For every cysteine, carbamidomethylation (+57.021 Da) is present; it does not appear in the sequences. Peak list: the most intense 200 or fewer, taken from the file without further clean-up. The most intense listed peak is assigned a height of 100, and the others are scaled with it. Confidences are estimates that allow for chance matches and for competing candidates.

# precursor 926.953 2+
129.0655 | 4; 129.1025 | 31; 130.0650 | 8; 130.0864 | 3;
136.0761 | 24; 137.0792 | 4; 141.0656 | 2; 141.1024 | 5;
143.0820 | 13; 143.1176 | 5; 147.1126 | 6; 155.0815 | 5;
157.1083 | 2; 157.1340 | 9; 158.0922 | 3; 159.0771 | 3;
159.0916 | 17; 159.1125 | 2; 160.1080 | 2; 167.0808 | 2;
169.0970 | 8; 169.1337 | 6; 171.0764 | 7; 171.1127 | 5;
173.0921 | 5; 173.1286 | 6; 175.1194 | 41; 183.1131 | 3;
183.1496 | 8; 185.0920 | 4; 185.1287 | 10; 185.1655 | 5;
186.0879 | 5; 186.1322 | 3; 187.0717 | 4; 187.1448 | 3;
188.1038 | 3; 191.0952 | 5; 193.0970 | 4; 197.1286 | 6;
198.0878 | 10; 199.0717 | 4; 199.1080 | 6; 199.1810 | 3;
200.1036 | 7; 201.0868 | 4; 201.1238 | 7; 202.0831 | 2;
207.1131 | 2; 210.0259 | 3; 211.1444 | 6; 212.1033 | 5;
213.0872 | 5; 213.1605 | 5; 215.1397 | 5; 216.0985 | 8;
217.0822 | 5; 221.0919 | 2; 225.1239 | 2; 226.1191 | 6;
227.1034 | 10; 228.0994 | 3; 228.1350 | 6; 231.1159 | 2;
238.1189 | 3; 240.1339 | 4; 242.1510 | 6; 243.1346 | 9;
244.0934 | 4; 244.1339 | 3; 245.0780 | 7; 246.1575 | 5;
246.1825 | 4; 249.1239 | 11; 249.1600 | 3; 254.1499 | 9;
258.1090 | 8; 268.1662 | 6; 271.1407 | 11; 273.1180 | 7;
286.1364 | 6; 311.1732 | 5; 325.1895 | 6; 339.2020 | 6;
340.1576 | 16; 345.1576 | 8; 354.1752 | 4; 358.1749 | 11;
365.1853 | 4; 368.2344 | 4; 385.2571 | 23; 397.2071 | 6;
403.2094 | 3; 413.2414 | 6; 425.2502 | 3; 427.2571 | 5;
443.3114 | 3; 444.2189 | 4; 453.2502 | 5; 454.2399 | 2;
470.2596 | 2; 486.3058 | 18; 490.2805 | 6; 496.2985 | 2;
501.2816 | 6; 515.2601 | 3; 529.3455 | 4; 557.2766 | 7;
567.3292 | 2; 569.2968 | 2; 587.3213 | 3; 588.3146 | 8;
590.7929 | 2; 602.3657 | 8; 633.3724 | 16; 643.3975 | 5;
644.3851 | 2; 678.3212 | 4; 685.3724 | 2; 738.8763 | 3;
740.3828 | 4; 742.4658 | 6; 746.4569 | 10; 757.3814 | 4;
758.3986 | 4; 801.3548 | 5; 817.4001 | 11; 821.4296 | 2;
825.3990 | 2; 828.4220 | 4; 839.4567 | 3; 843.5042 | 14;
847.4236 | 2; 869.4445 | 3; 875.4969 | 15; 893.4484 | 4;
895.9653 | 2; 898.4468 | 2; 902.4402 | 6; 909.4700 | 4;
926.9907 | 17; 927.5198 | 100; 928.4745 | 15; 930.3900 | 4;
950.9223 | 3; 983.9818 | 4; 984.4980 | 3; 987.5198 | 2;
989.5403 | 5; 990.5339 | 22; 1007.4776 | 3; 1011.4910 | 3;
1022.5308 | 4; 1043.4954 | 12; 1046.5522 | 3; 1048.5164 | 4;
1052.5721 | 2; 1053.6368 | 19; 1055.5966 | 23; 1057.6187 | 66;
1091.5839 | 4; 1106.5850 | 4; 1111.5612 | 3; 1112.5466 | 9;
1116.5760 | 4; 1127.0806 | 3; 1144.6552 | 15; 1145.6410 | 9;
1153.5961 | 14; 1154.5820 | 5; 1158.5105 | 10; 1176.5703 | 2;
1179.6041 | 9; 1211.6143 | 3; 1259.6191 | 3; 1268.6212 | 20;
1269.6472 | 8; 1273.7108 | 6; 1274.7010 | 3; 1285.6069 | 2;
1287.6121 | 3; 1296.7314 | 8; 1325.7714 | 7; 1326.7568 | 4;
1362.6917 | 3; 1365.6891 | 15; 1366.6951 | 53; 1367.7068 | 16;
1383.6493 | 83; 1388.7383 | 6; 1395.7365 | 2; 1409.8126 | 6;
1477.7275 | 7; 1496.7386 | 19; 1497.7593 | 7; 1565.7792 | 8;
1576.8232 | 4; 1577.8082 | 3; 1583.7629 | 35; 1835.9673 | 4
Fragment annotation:
175.1194	y1 +R
246.1575	y2 +A
529.3455	y5 +GLL
643.3975	y6 +N
742.4658	y7 +V
1057.6187	y10 +PAF
1144.6552	y11 +S
1273.7108	y12 +E
1388.7383	y13 +D
1576.8232	y15 +ST
157.1083	y1-H2O
158.0922	y1-NH3
249.1239	a2
Candidate sequences:
* EFSTDESPAFVNGLLAR, probability 0.90
Monoisotopic mass: 1851.9003 Da
Bonds covered: 10 of 16
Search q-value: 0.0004
Protein: Transcription antitermination protein NusB (nusB, A0ABY3ZAQ4)
Protein positions: 115-131
Species: Streptomyces rimosus
Observed mass: 1851.891 Da
Residues the ladder does not order: E1-F2, S3-T4, P8-F10, G13-L15

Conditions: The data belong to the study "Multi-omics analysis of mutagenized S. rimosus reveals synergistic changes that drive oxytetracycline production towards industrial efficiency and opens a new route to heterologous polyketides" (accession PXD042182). The sample is from Streptomyces rimosus subsp. rimosus. The enzyme used for digestion was trypsin. Instrument: Q Exactive HF. Where isotope peaks gave a fragment's charge, it was converted to its singly charged m/z.